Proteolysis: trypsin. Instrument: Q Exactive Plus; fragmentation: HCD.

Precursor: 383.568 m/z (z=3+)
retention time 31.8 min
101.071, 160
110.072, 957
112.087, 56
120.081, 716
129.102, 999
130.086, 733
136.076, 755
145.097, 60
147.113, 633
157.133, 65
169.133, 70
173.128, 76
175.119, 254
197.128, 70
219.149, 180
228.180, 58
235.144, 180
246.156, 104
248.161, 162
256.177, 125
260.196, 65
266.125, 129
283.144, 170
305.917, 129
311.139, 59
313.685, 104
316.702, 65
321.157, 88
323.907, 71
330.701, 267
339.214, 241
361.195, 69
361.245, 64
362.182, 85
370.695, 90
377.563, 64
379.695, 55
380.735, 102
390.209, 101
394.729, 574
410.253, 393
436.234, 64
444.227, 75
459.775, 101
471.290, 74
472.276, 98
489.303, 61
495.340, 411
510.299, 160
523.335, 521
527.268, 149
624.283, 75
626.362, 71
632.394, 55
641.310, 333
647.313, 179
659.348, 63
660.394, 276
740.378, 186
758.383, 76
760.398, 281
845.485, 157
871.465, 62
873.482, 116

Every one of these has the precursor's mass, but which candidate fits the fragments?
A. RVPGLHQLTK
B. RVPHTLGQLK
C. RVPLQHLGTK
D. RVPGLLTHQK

A
In terms of matched b and y ions, the counts are 12 for A, 3 for B, 3 for C and 6 for D.

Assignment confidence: 99%
Interpreted peaks: 101.071 imm Q, 110.072 imm H, 112.087 imm R-NH3, 120.081 b2-NH3²⁺, 129.102 y1-H2O, 130.086 y1-NH3, 147.113 y1, 169.133 VP-CO internal, 197.128 VP internal, 228.180 a2, 248.161 y2, 256.177 b2, 266.125 HQ internal, 313.685 y5²⁺, 330.701 b6²⁺, 361.245 y3, 377.563 p-H2O³⁺, 394.729 b7²⁺, 410.253 b4, 471.290 y4-H2O, 472.276 y4-NH3, 489.303 y4, 495.340 a5, 523.335 b5, 626.362 y5, 660.394 b6
Apparently also in the isolation window: VYFVNHNTR [z=3] - 175.119 y1, 390.209 y3, 527.268 y4, 641.310 y5, 740.378 y6